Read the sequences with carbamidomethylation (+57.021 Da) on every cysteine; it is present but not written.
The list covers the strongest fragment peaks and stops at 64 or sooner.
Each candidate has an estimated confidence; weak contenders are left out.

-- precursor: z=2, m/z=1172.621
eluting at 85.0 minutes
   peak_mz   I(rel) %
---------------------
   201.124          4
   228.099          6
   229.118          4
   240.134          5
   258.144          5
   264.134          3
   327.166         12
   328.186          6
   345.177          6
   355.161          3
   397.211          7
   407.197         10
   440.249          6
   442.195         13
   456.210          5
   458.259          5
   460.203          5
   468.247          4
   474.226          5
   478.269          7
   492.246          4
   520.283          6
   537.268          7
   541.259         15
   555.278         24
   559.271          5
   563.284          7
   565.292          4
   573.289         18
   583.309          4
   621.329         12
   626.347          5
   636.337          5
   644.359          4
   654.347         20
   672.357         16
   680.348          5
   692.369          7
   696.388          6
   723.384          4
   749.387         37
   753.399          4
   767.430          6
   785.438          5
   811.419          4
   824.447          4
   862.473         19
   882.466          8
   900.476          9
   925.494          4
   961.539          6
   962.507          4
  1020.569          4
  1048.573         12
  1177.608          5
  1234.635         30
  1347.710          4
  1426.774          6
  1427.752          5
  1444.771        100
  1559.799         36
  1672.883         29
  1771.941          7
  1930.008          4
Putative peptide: IDVSGTVLDPIGESVIGATIMEK (prob. 0.99)
Modified residues: none | Chemical formula: C102H174N24O36S | Bonds covered: 18 of 22 | Species: Segatella baroniae
Annotation: {"201.124": "a(2)", "229.118": "b(2)", "258.144": "y(2)-H2O", "328.186": "b(3)", "345.177": "VSGT internal", "397.211": "b(4)-H2O", "407.197": "y(3)", "520.283": "y(4)", "555.278": "b(6)-H2O", "573.289": "b(6)", "583.309": "PIGESV internal", "621.329": "y(5)", "644.359": "a(7)", "654.347": "b(7)-H2O", "672.357": "b(7)", "692.369": "y(6)", "749.387": "y(7)", "767.430": "b(8)-H2O", "785.438": "b(8)", "862.473": "y(8)", "882.466": "b(9)-H2O", "900.476": "b(9)", "961.539": "y(9)", "1048.573": "y(10)", "1177.608": "y(11)", "1234.635": "y(12)", "1347.710": "y(13)", "1426.774": "y(14)-H2O", "1427.752": "y(14)-NH3", "1444.771": "y(14)", "1559.799": "y(15)", "1672.883": "y(16)", "1771.941": "y(17)", "1930.008": "y(19)"}

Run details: Sample source (organism): Segatella baroniae B14. Sample conditions: strain: B14; material: cells; medium: M2-B. Digest: trypsin. Acquisition: HCD on Q Exactive HF.